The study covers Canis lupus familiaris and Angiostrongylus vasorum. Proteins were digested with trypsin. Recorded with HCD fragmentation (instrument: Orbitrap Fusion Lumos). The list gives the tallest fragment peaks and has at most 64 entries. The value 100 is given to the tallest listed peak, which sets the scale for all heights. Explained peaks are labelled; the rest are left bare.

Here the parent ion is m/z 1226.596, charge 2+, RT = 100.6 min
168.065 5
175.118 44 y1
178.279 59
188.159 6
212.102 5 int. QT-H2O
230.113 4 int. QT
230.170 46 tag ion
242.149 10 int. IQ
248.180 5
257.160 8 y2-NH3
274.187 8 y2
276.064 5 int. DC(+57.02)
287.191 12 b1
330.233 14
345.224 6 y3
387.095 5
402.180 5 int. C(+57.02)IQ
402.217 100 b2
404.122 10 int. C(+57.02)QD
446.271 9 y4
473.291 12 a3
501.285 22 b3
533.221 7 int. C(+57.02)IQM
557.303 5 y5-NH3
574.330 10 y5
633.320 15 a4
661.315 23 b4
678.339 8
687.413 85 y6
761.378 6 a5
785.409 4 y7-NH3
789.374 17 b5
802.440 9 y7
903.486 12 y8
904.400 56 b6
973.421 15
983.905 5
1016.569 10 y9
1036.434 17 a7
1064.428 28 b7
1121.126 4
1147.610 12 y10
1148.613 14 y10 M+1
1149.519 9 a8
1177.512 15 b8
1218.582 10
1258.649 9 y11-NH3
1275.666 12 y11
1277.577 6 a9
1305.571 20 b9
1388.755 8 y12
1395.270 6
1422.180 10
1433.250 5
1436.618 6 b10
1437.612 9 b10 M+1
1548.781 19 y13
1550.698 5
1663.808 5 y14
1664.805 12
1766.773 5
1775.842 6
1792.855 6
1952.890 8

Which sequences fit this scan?
1) (+229.16)-GDVC(+57.02)QDC(+57.02)IQMITDIQTAVR (near certain, 99%)

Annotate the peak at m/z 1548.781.
The peak at m/z 1548.781 is assigned to y13, which represents the last 13 residues (CIQMITDIQTAVR), charge 1+.

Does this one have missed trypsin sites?
No missed sites.

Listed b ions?
b1, b2, b3, b4, b5, b6, b7, b8, b9 and b10.